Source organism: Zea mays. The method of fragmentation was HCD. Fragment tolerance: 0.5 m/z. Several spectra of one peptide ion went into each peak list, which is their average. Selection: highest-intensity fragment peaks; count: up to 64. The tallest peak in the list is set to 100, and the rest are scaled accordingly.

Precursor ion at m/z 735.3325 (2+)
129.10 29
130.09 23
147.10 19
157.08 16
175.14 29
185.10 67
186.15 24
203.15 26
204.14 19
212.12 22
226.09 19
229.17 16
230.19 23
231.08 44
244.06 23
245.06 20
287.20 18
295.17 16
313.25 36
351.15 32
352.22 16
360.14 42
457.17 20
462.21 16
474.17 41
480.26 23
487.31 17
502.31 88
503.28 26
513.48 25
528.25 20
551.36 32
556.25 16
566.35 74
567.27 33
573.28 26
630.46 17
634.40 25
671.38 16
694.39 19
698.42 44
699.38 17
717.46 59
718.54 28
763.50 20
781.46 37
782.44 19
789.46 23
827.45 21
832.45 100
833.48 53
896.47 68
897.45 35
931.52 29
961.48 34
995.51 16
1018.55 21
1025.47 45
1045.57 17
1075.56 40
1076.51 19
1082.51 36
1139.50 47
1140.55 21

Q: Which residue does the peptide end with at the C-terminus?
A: Lysine (K).

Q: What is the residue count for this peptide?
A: 15 residues long.

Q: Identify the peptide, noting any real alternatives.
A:
1) GATTGGPTEFAEM(+15.99)GK - high

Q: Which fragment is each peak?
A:
* 129.10 = b2+
* 147.10 = y1+
* 204.14 = y2+
* 212.12 = b3-H2O+
* 230.19 = b3+
* 313.25 = b4-H2O+
* 351.15 = y3+
* 462.21 = y4-H2O+
* 480.26 = y4+
* 513.48 = y9++
* 551.36 = y5+
* 671.38 = y13++
* 698.42 = y6+
* 699.38 = y6+ isotope
* 827.45 = y7+
* 1025.47 = y9+
* 1082.51 = y10+
* 1139.50 = y11+
* 1140.55 = y11+ isotope